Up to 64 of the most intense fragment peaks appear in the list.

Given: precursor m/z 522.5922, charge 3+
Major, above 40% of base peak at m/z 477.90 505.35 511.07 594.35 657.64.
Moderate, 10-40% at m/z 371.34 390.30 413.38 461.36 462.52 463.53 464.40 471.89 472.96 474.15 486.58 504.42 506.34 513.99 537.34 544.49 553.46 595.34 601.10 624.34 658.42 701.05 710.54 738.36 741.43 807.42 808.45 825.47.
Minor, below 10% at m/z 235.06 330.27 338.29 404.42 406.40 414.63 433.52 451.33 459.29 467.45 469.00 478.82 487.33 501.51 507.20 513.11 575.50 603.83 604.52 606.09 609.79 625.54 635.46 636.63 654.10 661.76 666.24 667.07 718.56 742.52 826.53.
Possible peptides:
1. FSILYNSFGFENK 99%
Mods: none | Chemical formula: C75H104N16O21 | Mass error: -0.9 ppm | Neutral mass: 1564.755 Da | Order not shown by the fragments: F1-S2, E11-K13
Ions assigned:
- y3, 390.30
- y4, 537.34
- y5, 594.35
- y6, 741.43
- y6^2, 371.34
- y8^2, 471.89
- y9^2, 553.46
- y10^2, 609.79
- b2, 235.06
- b4, 461.36
- b5, 624.34
- b6, 738.36
- b7, 825.47
- b7^2, 413.38
- b3-H2O, 330.27
- b7-H2O, 807.42
- b7-H2O^2, 404.42
- b8-H2O^2, 477.90
- y5 iso1, 595.34
- y6 iso1, 742.52
- b7-H2O iso1, 808.45
- b7 iso1, 826.53

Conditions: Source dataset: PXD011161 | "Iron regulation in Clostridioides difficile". The biological material was derived from Clostridioides difficile 050-P50-2011. Recorded for this sample: material: cells (cytoplasmic proteome); genotype: wild type; treatment: low iron; dose: 0.2 µM iron; time: exponential growth phase; medium: Clostridium difficile minimal medium (CDMM). The enzyme used for digestion was trypsin. Note that the data were acquired on LTQ Orbitrap Elite with CID fragmentation. The fragment scans are low resolution (about ±0.5 m/z).